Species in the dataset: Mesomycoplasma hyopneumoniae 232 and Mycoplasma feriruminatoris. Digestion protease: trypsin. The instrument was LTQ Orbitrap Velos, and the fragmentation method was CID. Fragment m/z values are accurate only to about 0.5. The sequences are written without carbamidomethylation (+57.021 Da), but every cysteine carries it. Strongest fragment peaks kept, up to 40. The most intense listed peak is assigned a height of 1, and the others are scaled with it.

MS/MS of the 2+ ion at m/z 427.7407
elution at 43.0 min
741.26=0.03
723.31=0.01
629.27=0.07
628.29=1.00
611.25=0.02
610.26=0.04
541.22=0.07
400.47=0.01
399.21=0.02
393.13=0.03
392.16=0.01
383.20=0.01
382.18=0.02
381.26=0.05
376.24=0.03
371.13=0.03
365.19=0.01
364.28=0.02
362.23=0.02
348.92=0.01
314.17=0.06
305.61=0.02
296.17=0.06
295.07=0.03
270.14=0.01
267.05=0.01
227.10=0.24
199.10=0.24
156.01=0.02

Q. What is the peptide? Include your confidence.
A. IISIGTNH
Est. probability: 99%
Close rivals: none

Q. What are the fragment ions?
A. {"156.01": "y1", "199.10": "a2", "227.10": "b2", "296.17": "b3-H2O", "314.17": "b3", "371.13": "y3", "399.21": "a4", "541.22": "y5", "610.26": "y6-H2O", "628.29": "y6", "629.27": "y6 iso1", "741.26": "y7"}